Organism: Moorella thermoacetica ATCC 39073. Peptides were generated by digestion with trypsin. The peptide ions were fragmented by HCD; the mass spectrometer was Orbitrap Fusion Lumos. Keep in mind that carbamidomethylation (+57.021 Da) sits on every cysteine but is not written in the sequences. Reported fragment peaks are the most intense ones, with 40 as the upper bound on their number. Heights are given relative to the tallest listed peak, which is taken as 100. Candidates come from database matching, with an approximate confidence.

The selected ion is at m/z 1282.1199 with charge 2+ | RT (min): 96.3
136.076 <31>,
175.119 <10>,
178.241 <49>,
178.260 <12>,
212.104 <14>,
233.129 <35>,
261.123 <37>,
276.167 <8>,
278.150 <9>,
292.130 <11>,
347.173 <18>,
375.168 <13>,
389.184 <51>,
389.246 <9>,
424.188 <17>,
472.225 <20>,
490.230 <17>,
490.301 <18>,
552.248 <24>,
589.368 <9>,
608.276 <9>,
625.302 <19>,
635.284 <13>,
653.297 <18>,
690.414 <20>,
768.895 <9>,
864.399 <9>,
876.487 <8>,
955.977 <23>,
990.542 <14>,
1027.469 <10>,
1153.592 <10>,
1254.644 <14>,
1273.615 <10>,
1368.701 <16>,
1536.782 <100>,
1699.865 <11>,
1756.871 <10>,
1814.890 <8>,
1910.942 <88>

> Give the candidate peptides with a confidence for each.
YPYQTPGGYPANTYNWTVTLTR
Estimated confidence: confident, 99%

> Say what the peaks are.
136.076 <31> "imm Y",
175.119 <10> "y1",
178.241 <49> "?",
178.260 <12> "?",
212.104 <14> "internal PGG",
233.129 <35> "a2",
261.123 <37> "b2",
276.167 <8> "y2",
278.150 <9> "?",
292.130 <11> "internal YQ",
347.173 <18> "?",
375.168 <13> "internal PGGY",
389.184 <51> "internal PYQ",
389.246 <9> "y3",
424.188 <17> "b3",
472.225 <20> "?",
490.230 <17> "internal PYQT",
490.301 <18> "y4",
552.248 <24> "b4",
589.368 <9> "y5",
608.276 <9> "?",
625.302 <19> "a5",
635.284 <13> "b5-H2O",
653.297 <18> "b5",
690.414 <20> "y6",
768.895 <9> "y13++",
864.399 <9> "b8",
876.487 <8> "y7",
955.977 <23> "y17++",
990.542 <14> "y8",
1027.469 <10> "b9",
1153.592 <10> "y9",
1254.644 <14> "y10",
1273.615 <10> "prec-NH3++",
1368.701 <16> "y11",
1536.782 <100> "y13",
1699.865 <11> "y14",
1756.871 <10> "y15",
1814.890 <8> "?",
1910.942 <88> "y17"

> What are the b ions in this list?
b2, b3, b4, b5, b8 and b9.